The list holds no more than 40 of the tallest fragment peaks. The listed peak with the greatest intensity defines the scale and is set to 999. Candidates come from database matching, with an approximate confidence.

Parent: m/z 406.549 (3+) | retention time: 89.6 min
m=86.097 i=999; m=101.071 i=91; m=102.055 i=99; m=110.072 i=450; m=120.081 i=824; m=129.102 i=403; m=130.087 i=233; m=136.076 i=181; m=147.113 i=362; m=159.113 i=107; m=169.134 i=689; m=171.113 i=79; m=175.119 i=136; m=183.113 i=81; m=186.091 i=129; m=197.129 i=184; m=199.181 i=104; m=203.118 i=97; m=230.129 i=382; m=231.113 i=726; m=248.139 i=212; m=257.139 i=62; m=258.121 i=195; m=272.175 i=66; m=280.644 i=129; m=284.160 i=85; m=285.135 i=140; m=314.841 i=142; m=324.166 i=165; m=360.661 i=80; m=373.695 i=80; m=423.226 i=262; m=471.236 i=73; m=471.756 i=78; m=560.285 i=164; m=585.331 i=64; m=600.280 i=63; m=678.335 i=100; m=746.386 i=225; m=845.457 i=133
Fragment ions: 147.113 y1+ +K; 423.226 y3+ +FE; 560.285 y4+ +H; 280.644 y4++; 746.386 y6+ +SV; 373.695 y6++; 845.457 y7+ +V; 471.756 y8++ +P; 314.841 y8+++; 129.102 y1-H2O+; 130.087 y1-NH3+; 258.121 b2-H2O+; 101.071 a1+; 248.139 a2+; 284.160 internal-PVS; 324.166 internal-SVH; 471.236 internal-SVHF; 102.055 imm. E; 110.072 imm. H; 120.081 imm. F
Proposed peptides: {"QFPVSVHFEK": 0.99}
Modified residues: none
Monoisotopic mass: 1216.6241 Da
Bonds covered: 6 of 9
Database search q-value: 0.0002
Protein: Putative ATP-dependent RNA helicase rha-2 (rha-2, P34305)
Organism: Caenorhabditis elegans
Order taken from the database: Q1-F2, S5-V6, F8-E9

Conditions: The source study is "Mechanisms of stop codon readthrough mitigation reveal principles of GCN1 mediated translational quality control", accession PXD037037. The study covers Caenorhabditis elegans and Homo sapiens. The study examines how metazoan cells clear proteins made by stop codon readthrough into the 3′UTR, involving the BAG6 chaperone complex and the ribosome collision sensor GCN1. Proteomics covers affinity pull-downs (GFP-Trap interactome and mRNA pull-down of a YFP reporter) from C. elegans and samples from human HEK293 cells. Digestion of the proteins employed trypsin. MS instrument: Q Exactive HF | fragmentation: HCD.